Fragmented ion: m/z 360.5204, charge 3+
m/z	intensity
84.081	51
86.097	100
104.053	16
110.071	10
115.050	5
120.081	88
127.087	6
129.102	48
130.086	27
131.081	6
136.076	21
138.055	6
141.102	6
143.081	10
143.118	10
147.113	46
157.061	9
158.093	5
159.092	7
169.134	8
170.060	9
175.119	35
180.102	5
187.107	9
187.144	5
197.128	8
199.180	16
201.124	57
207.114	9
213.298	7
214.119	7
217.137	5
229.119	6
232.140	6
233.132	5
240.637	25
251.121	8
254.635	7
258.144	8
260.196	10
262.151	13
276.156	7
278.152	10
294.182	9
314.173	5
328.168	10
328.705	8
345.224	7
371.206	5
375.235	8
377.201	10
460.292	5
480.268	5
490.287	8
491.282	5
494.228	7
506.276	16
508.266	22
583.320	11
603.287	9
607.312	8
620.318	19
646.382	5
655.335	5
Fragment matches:
immonium K-NH3	84.081
immonium M	104.053
immonium H	110.071
b2-NH3++	120.081
y1-H2O+	129.102
y1-NH3+	130.086
y1+	147.113
b4++	254.635
y2+	294.182
b5++	328.168
b3+	371.206
a4+	480.268
b4+	508.266
b5+	655.335
Best candidate: VRDHFMFK (secure)
Modifications: none
Molecular formula: C50H74N14O11S
Theoretical neutral mass: 1078.5382 Da
Precursor error: +1.1 ppm
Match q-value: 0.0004

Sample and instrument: In terms of species, the sample is from Dreissena polymorpha. The digest was prepared with trypsin. Acquisition was done on Q Exactive.